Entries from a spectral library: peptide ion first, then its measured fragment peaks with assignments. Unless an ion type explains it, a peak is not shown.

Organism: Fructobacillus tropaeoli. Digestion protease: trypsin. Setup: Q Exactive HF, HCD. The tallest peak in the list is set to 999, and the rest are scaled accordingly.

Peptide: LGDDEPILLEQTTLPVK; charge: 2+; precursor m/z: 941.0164
1) 86.097,999 (Imm-L/I)
2) 343.234,597 (y3)
3) 70.066,341 (Imm-P)
4) 147.113,277 (y1)
5) 245.076,273 (int(DE))
6) 211.143,238 (int(PI))
7) 183.149,216 (int(PI-CO))
8) 72.081,215 (Imm-V)
9) 401.166,184 (b4)
10) 324.226,164 (int(PIL))
11) 286.139,143 (b3)
12) 417.125,139 (int(GDDE))
13) 288.082,135 (int(GDD))
14) 171.113,133 (b2)
15) 129.102,126 (y1-H2O)
16) 84.081,118 (Imm-K-NH3)
17) 502.211,114 (a5)
18) 456.318,113 (y4)
19) 530.206,109 (b5)
20) 169.134,108 (int(PV-CO))
21) 197.128,101 (int(PV))
22) 383.155,96 (b4-H2O)
23) 130.086,91 (y1-NH3)
24) 101.071,85 (Imm-Q)
25) 437.312,82 (int(PILL))
26) 84.045,73 (Imm-E-H2O)
27) 74.061,64 (Imm-T)
28) 215.139,64 (int(TL))
29) 360.102,63 (int(DDE))
30) 325.224,60 (y3-H2O)
31) 102.055,59 (Imm-E)
32) 246.181,56 (y2)
33) 512.198,55 (b5-H2O)
34) 557.365,54 (y5)
35) 231.061,52 (int(DD))
36) 243.133,50 (int(LE))
37) 173.056,43 (int(GD))
38) 627.257,34 (b6)
Est. probability: 0.99